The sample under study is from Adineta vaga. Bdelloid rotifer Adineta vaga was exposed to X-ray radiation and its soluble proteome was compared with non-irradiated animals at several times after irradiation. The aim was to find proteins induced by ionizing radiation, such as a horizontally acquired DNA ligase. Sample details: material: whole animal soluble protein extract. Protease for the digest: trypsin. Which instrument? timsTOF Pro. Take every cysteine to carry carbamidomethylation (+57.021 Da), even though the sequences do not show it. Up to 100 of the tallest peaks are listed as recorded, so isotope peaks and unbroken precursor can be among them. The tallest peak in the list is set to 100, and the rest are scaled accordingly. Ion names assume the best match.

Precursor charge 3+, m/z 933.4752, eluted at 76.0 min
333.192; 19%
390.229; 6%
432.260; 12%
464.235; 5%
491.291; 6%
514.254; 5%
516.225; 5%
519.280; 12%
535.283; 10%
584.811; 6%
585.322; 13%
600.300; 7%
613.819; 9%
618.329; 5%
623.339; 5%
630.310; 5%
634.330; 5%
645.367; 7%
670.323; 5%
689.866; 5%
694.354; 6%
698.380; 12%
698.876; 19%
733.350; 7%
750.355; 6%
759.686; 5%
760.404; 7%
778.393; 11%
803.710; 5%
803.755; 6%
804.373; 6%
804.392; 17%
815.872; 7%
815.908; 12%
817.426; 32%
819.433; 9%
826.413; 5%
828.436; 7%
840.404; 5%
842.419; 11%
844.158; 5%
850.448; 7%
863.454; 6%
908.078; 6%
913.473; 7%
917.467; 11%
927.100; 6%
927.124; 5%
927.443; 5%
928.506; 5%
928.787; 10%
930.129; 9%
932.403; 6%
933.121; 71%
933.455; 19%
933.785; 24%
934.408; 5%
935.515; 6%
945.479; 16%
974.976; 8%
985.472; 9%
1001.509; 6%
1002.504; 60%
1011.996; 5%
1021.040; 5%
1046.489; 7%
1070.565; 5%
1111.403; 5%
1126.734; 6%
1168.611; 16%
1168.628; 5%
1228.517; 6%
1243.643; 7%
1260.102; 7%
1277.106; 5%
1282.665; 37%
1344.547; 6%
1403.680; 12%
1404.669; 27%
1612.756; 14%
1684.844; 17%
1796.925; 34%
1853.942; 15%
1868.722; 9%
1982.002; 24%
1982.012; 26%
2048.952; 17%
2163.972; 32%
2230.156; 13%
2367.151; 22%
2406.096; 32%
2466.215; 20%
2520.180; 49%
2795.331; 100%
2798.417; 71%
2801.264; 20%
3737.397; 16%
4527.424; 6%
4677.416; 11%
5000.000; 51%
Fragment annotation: y2 +WK 333.19; y3 +V 432.26; y6 +GGV 645.37; y10 1001.51; y12 +EL 1243.64; y13 +C 1403.68; y15²⁺ +NI 815.91; b10²⁺ 535.28; b11 +V 1168.63; b11²⁺ 584.81; b12 +N 1282.67; b13²⁺ +I 698.38; b14²⁺ +C 778.39; b15 +E 1684.84; b23 2367.15; b24 +V 2466.22; y9-NH3²⁺ 464.24; y12-NH3²⁺ 613.82; y14-NH3²⁺ 750.36; y17-NH3²⁺ 913.47; b13-NH3²⁺ 689.87; b19-NH3²⁺ 1012.00; precursor 2798.42; b13²⁺+i 698.88
Proposed sequence: AVGELKQDDLVNICELGQGNGGVVWK
Reliability: 0.90
Close rivals: none in contention
Mods: only the fixed ones; Matched intensity: 24%; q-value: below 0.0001